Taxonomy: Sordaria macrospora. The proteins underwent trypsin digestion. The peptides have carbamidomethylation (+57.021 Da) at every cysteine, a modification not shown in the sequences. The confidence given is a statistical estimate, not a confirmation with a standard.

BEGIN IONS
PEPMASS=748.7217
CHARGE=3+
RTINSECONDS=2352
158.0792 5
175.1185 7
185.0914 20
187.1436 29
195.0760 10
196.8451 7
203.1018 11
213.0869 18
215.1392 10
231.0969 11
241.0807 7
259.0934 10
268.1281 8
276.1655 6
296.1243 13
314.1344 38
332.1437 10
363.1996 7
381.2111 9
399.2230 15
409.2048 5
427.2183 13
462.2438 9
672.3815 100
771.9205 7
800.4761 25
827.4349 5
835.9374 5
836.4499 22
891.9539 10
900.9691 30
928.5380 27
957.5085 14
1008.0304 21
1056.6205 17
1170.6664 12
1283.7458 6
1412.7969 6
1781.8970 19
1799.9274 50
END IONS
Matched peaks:
mz,ion
175.1185,y1
187.1436,internal-TI-CO
203.1018,a2
213.0869,b2-H2O
215.1392,internal-TI
231.0969,b2
241.0807,internal-EE-H2O
259.0934,internal-EE
276.1655,y2
314.1344,b3-H2O
332.1437,b3
427.2183,b4-H2O
462.2438,y3
672.3815,y5
800.4761,y6
827.4349,y13-NH3++
835.9374,y13++
891.9539,b15++
928.5380,y7
1056.6205,y8
1170.6664,y9
1283.7458,y10
1412.7969,y11
1781.8970,y14-H2O
1799.9274,y14
Proposed sequence: ETTIEEEELNKQKPIWTR [99%]
Chemical formula: C98H158N26O34; Calculated monoisotopic mass: 2243.1434 Da; Precursor mass error: -0.0 ppm; Bond coverage: 14 of 17; Protein: Histidine kinase/HSP90-like ATPase domain-containing protein (SMACR_04445, A0A8S8ZWW4); Position in protein: 261-278; Precursor neutral mass: 2243.143 Da